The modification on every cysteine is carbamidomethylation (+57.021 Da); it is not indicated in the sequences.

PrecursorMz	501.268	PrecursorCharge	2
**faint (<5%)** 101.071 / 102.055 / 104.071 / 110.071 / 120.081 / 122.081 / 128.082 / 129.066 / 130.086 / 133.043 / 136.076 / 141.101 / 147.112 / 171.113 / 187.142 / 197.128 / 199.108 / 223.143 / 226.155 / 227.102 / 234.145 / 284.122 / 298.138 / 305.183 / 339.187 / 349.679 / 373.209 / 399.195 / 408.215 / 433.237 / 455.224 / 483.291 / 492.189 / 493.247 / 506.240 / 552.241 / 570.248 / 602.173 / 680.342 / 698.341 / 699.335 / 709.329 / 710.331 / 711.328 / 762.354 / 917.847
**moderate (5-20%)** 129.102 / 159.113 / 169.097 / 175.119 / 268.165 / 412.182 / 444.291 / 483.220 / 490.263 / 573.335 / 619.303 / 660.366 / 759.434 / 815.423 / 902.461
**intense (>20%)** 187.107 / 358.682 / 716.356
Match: VSVPEGQASK (0.99)
Modified residues: none | Chemical formula: C42H72N12O16 | Calculated mass: 1000.5189 Da | Bonds covered: 9 of 9 | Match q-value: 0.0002 | Observed mass: 1000.521 Da
Peak identities:
- 147.112: y1 +K
- 234.145: y2 +S
- 305.183: y3 +A
- 433.237: y4 +Q
- 490.263: y5 +G
- 619.303: y6 +E
- 716.356: y7 +P
- 358.682: y7++
- 815.423: y8 +V
- 408.215: y8++
- 902.461: y9 +S
- 187.107: b2 +VS
- 129.102: y1-H2O
- 130.086: y1-NH3
- 698.341: y7-H2O
- 699.335: y7-NH3
- 349.679: y7-H2O++
- 169.097: b2-H2O
- 268.165: b3-H2O
- 159.113: a2
- 197.128: internal VP
- 199.108: internal PE-CO
- 227.102: internal PE
- 284.122: internal PEG
- 412.182: internal PEGQ
- 483.220: internal PEGQA
- 570.248: internal PEGQAS
- 101.071: immonium Q
- 102.055: immonium E

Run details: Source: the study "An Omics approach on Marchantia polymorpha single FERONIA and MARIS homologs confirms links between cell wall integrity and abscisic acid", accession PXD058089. Biological source: Marchantia polymorpha. Sample conditions: run type: fraction series; material: thallus with rhizoids; pooled conditions: Tak-1, Tak-2, Mpfer-1, Mpmri-1; extract: strong cation exchange fractionation; fraction: SCX fraction 6. Cleavage enzyme: trypsin. Spectra were recorded on Q Exactive Plus using HCD fragmentation.